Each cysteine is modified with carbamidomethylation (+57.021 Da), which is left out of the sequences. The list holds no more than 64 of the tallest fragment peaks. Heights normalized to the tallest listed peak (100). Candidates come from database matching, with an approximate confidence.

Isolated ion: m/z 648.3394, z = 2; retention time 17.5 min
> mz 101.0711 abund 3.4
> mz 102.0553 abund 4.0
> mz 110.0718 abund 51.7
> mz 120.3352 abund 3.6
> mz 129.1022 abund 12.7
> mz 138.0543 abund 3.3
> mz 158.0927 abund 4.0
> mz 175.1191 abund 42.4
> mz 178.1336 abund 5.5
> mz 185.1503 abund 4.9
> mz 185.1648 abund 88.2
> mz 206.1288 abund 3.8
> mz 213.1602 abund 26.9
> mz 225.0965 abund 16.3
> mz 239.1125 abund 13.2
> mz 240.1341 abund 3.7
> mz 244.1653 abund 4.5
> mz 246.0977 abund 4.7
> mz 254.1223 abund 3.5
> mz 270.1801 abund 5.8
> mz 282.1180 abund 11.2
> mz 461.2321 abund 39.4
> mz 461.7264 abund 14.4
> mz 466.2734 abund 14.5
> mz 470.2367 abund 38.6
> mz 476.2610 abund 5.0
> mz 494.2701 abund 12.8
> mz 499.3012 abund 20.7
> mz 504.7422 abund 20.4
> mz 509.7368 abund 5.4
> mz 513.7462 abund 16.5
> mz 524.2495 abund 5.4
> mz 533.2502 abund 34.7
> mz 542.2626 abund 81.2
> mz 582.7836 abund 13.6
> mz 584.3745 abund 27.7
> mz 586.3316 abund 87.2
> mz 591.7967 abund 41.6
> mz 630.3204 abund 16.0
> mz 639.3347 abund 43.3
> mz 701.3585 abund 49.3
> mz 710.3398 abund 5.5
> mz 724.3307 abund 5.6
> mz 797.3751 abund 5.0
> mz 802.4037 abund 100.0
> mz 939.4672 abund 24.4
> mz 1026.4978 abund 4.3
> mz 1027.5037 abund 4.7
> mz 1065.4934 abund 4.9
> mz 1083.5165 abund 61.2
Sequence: LVGSHTDSPNLR
Assignment confidence: very strong, 99%
Monoisotopic mass: 1294.6630 Da | Precursor mass error: +1.0 ppm | Protein match: M18 family aminopeptidase (MXAN_2382, Q1D9S1) | Taxon: Myxococcus xanthus
Annotated peaks: y1 at 175.1191; y4 at 499.3012; y5 at 586.3316; y6 at 701.3585; y7 at 802.4037; y8 at 939.4672; y8++ at 470.2367; y9 at 1026.4978; y9++ at 513.7462; y10 at 1083.5165; y10++ at 542.2626; y11++ at 591.7967; b2 at 213.1602; b3 at 270.1801; b5 at 494.2701; b7 at 710.3398; b8 at 797.3751; b10++ at 504.7422; y1-NH3 at 158.0927; y8-H2O++ at 461.2321; y8-NH3++ at 461.7264; y10-H2O++ at 533.2502; b5-H2O at 476.2610; a2 at 185.1648; p-H2O++ at 639.3347; int SH at 225.0965; int HT at 239.1125; int GSH at 282.1180; immonium H at 110.0718; y9 13C at 1027.5037

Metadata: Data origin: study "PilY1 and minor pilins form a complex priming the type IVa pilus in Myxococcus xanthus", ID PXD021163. Sample source (organism): Myxococcus xanthus DK 1622. The proteins were cleaved with trypsin. Spectra were acquired on Q Exactive.